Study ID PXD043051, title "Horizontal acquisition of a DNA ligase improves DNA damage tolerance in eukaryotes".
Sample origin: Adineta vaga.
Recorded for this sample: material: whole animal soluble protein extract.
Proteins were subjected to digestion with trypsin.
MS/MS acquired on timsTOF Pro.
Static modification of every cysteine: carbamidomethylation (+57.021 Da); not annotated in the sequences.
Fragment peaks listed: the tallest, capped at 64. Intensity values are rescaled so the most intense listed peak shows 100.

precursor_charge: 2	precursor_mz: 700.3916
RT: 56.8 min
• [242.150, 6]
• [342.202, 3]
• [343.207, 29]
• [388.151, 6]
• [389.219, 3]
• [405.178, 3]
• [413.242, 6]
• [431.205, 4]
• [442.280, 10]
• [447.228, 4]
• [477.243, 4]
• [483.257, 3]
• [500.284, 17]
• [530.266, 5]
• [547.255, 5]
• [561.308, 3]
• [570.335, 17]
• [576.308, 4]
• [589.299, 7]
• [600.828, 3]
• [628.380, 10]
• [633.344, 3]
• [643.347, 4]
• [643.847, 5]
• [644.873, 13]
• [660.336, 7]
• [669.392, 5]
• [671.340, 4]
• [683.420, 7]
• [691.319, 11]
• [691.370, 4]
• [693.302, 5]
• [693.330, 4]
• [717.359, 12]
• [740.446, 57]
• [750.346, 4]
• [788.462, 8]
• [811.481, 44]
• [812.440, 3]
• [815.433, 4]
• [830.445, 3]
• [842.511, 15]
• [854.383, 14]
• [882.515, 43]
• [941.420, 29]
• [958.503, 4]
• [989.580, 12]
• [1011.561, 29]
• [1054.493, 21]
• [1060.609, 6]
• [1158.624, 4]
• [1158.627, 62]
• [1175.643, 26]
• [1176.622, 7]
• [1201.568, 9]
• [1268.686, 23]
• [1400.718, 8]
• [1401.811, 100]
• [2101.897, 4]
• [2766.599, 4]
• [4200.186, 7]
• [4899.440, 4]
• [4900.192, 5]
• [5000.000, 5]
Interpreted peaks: {"y3": 343.207, "y4": 442.280, "y5": 570.335, "y6": 683.420, "y7": 740.446, "y8": 811.481, "y9": 882.515, "y10": 1011.561, "y11": 1158.627, "y12 2+": 643.847, "b2": 242.150, "b3": 389.219, "b5": 589.299, "b6": 660.336, "b7": 717.359, "b8": 830.445, "b9": 958.503, "y12-H2O": 1268.686, "b8-H2O": 812.440, "a5": 561.308, "QFE internal": 405.178}
Leading candidate: IQFEAAGIQVPAR (99%)
PTMs: none | Mass error: +4.8 ppm | Intensity explained: 47% | Source protein: Eukaryotic translation initiation factor 5B (EDS130_LOCUS10586, A0A814AQ24) | Residues: 322-334